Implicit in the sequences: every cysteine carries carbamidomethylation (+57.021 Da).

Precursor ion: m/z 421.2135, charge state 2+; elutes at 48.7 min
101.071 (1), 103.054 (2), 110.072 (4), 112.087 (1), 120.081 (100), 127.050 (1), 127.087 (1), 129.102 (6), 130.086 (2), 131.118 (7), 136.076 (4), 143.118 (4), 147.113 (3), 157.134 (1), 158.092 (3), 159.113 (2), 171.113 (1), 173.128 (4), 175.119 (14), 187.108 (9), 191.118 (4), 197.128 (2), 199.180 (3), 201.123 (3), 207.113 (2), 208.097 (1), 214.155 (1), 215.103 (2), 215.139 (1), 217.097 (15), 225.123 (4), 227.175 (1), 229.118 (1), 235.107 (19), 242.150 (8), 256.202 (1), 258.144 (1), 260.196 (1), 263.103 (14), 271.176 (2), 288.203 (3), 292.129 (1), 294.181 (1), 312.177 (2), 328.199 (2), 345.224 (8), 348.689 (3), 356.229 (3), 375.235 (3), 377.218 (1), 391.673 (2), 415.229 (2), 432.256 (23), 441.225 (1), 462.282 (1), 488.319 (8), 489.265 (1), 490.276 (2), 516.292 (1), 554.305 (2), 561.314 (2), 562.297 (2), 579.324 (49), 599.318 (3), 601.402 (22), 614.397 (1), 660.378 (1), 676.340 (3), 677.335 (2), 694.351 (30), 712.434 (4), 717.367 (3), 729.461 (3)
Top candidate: FDFSGLR
Match probability: 99%
Elemental formula: C39H56N10O11
Monoisotopic mass: 840.4130 Da
Precursor mass error: -0.7 ppm
Explained intensity: 63%
Cleavages seen: 6 of 6
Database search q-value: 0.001
Protein: Nck-associated protein 1-like (Nckap1l, Q8K1X4)
Protein positions: 480-486
Species: Mus musculus
Neutral mass: 840.412 Da
Residues the ladder does not order: none
Assigned peaks:
120.081  F immonium
579.324  y5
694.351  y6
432.256  y4
235.107  a2
175.119  y1
263.103  b2
345.224  y3
143.118  int GL-28
158.092  y1-17
288.203  y2
676.340  y6-18
561.314  y5-18
562.297  y5-17
415.229  y4-17
271.176  y2-17
328.199  y3-17
171.113  int GL
258.144  int SGL
292.129  int FSG
112.087  R-17 immonium

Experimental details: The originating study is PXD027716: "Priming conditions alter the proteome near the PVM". The sample is from Mus musculus. Sample details: strain: T. gondii ME49 expressing GFP and luciferase; material: bone marrow-derived dendritic cells; treatment: Toxoplasma gondii infection; time: 2 h post-infection. Proteolytic enzyme: trypsin. The mass spectrometer used was Q Exactive HF, with HCD as the fragmentation method.